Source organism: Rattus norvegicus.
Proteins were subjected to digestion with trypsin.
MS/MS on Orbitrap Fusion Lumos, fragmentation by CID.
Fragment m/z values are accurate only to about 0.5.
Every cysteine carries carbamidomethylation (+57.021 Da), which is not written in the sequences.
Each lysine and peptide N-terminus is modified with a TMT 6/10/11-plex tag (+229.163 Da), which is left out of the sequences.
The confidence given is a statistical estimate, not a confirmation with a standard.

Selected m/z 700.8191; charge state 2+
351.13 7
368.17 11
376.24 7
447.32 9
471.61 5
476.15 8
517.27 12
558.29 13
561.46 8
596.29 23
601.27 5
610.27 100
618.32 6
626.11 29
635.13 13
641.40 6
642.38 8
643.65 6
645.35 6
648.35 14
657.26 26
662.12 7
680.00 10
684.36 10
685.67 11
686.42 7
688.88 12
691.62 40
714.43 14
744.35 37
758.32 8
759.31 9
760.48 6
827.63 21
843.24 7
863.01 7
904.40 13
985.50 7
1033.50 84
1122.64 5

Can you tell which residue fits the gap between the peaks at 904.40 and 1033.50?
Peak-to-peak difference 129.10; matches glutamate (E), residue mass 129.04.

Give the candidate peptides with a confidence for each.
GGDVSVCEWY, 99%

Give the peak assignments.
mz,ion
1033.50,b8
691.62,parent-H2O^2+
744.35,b6
657.26,y4
558.29,b4
904.40,b7
368.17,y2
351.13,y2-NH3
843.24,y6
645.35,b5

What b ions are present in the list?
b4, b5, b6, b7 and b8.

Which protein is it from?
RCG63044 (rCG_63044, A6HV08), residues 5 to 14 (shared; other genes: 1).

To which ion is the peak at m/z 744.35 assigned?
The m/z 744.35 peak is b6, meaning the first 6 residues (GGDVSV), charge 1+.